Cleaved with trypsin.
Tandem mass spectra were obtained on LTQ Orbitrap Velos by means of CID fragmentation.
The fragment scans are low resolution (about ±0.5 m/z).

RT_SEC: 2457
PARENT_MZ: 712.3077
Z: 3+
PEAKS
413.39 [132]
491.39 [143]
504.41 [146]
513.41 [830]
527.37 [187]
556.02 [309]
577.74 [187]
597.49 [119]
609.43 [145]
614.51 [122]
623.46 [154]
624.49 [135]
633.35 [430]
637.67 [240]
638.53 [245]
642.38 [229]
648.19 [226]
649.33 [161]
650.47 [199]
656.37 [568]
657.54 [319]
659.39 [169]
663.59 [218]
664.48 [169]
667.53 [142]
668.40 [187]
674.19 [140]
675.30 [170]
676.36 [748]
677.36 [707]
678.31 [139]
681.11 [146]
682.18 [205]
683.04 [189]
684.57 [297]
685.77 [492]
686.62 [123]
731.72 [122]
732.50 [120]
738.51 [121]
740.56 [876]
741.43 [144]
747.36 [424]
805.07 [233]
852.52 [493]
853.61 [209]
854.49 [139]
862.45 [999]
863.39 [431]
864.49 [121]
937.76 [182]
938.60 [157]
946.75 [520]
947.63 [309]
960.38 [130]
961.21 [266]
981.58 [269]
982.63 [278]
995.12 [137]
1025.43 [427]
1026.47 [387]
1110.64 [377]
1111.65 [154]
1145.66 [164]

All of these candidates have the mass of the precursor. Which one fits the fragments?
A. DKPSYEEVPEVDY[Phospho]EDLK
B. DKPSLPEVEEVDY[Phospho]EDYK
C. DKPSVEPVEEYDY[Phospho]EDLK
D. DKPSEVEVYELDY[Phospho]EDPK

Option C. The b and y ions that match come to 9 for A, 5 for B, 21 for C and 7 for D.

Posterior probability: 90%
Close rivals: DKPSVEPVEEY[Phospho]DYEDLK, probability 10%
Matched peaks (best match): y(4) (504.41); y(5) (747.36); y(6) (862.45); y(7) (1025.43); y(7)²⁺ (513.41); y(8)²⁺ (577.74); y(9)²⁺ (642.38); y(11)²⁺ (740.56); y(12)²⁺ (805.07); y(15)²⁺ (946.75); b(5) (527.37); b(6) (656.37); b(8) (852.52); b(9) (981.58); b(9)²⁺ (491.39); b(10) (1110.64); b(10)²⁺ (556.02); b(11)²⁺ (637.67); b(16)²⁺ (995.12); b(6) M+1 (657.54); b(8) M+1 (853.61); y(6) M+1 (863.39); b(10) M+1 (1111.65)